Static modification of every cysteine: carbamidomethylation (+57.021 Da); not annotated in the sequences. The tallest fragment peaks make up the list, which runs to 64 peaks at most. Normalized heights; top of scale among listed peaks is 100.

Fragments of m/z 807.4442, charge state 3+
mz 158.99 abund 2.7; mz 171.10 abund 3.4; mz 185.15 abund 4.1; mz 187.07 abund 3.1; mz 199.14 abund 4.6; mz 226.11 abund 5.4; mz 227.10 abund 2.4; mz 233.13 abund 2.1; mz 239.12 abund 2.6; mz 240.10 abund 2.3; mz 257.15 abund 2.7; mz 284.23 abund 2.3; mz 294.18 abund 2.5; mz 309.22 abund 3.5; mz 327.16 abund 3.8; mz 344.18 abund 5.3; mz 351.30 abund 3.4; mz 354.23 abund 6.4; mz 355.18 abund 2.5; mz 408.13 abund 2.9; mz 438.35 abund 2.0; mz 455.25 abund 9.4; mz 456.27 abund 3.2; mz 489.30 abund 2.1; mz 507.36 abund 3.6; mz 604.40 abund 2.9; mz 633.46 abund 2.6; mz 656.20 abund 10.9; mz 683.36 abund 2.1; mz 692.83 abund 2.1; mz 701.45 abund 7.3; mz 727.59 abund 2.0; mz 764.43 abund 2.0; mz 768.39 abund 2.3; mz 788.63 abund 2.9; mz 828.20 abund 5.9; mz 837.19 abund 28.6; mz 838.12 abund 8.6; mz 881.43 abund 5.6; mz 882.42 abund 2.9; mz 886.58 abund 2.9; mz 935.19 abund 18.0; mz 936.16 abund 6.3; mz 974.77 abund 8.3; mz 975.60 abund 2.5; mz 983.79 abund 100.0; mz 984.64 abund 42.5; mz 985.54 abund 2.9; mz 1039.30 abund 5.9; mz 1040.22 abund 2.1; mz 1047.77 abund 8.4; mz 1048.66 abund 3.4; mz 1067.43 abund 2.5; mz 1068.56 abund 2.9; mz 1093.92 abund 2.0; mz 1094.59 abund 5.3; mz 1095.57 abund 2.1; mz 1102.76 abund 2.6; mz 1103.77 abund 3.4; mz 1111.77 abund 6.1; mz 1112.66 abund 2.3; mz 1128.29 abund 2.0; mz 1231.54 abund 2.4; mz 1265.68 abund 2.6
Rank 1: TPQQPPVPPQR(+10.01)PMAALPPPPAGR(+10.01)
Chance of being right: 99%
Theoretical neutral mass: 2419.3061 Da
Error: +1.9 ppm
Intensity explained: 58%
Bond coverage: 12 of 22
Source protein: Lymphocyte cytosolic protein 2 (LCP2, Q13094)
Residues: 182-204
Species: Homo sapiens
Order taken from the database: T1-P2, P9-A14, A15-L16, P19-G22
Fragment matches: 983.79 y19(2+) | 837.19 y16(2+) | 935.19 y18(2+) | 656.20 y19(3+) | 455.25 b4 | 1047.77 y20(2+) | 974.77 y19-H2O(2+) | 701.45 y7 | 1111.77 y21(2+) | 199.14 b2 | 185.15 y1 | 327.16 b3 | 507.36 y5 | 309.22 b3-H2O | 171.10 a2 | 351.30 y7(2+) | 456.27 b4 iso1 | 788.63 y15(2+) | 604.40 y6 | 886.58 y17(2+) | 768.39 b14(2+) | 683.36 y7-H2O | 489.30 y5-H2O

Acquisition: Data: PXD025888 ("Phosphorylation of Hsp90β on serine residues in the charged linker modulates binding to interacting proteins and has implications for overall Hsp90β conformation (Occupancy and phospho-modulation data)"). Organism(s): Homo sapiens. Run on Orbitrap Fusion. The fragment scans are low resolution (about ±0.5 m/z).